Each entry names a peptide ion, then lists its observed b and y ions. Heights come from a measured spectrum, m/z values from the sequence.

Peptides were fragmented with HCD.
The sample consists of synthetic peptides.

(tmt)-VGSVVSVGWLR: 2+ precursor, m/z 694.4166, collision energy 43
  175.119	100 = y1
  288.203	8 = y2
  329.239	30 = b1
  386.260	14 = b2
  473.292	37 = b3
  474.282	9 = y3
  531.304	21 = y4
  572.361	50 = b4
  630.372	9 = y5
  671.429	37 = b5
  717.404	12 = y6
  758.461	43 = b6
  816.473	11 = y7
  857.529	20 = b7
  914.551	41 = b8
  915.541	18 = y8
  1002.573	8 = y9
  1059.595	43 = y10
  1100.630	3 = b9

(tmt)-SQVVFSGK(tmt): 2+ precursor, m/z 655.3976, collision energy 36
  317.202	44 = b1
  376.276	15 = y1
  433.297	35 = y2
  445.261	91 = b2
  520.329	63 = y3
  544.329	93 = b3
  643.398	89 = b4
  667.398	100 = y4
  766.466	78 = y5
  790.466	41 = b5
  865.534	30 = y6
  877.498	23 = b6
  934.520	7 = b7
  993.593	20 = y7

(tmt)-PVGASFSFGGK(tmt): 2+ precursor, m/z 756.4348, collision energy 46
  327.223	18 = b1
  376.276	59 = y1
  426.291	76 = b2
  433.297	43 = y2
  483.313	100 = b3
  490.319	66 = y3
  554.350	61 = b4
  637.387	37 = y4
  641.382	55 = b5
  724.419	36 = y5
  788.450	19 = b6
  871.488	13 = y6
  875.482	16 = b7
  958.520	11 = y7
  1022.551	4 = b8
  1029.557	5 = y8
  1086.578	10 = y9

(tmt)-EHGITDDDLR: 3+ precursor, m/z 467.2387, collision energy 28
  175.119	8 = y1
  248.639	47 = b2 2+
  277.150	88 = b3 2+
  288.203	100 = y2
  333.692	29 = b4 2+
  359.213	13 = b1
  367.669	6 = y6 2+
  384.216	12 = b5 2+
  403.230	10 = y3
  424.211	1 = y7 2+
  441.730	12 = b6 2+
  496.272	22 = b2
  499.243	10 = b7 2+
  518.257	17 = y4
  521.252	1 = y9 2+
  553.293	70 = b3
  556.757	37 = b8 2+
  633.284	27 = y5
  666.377	12 = b4
  734.332	71 = y6
  847.416	5 = y7
  904.437	5 = y8

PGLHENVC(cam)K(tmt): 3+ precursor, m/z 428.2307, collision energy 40
  155.081	14 = b2
  203.116	10 = b4 2+
  267.637	24 = b5 2+
  268.166	2 = b3
  268.657	3 = y2 2+
  324.659	25 = b6 2+
  374.193	2 = b7 2+
  376.276	90 = y1
  405.224	23 = b4
  508.263	5 = y6 2+
  534.267	14 = b5
  536.306	100 = y2
  635.375	13 = y3
  648.310	15 = b6
  747.378	2 = b7
  749.418	8 = y4
  878.460	5 = y5

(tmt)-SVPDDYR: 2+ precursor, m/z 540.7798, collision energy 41
  175.119	21 = y1
  317.202	26 = b1
  338.182	100 = y2
  416.271	27 = b2
  453.209	10 = y3
  628.350	12 = b4
  665.289	5 = y5
  743.377	26 = b5
  764.357	1 = y6